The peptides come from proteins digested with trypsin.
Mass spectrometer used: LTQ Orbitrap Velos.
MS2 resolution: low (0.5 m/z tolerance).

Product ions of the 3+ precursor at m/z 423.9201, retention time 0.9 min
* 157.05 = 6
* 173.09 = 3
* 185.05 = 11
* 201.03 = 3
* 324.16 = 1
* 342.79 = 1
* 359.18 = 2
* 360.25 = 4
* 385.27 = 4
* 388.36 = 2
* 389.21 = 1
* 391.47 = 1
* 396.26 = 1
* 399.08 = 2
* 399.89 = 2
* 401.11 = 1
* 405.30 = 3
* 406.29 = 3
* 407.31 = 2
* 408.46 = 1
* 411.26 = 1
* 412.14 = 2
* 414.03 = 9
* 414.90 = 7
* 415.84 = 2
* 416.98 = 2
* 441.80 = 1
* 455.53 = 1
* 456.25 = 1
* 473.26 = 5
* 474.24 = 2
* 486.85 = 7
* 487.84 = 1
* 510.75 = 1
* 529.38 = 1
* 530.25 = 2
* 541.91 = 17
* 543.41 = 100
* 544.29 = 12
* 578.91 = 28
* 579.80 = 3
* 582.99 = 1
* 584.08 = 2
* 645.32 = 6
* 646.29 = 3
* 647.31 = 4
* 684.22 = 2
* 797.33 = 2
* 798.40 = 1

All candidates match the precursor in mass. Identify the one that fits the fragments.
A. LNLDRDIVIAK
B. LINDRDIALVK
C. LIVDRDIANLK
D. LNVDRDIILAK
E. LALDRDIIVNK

E.

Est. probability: 99%
Fragment ions:
| m/z | ion |
|---|---|
| 157.05 | a2 |
| 185.05 | b2 |
| 360.25 | y3 |
| 473.26 | y4 |
| 474.24 | y4 13C |
| 486.85 | y8 2+ |
| 543.41 | y9 2+ |
| 578.91 | y10 2+ |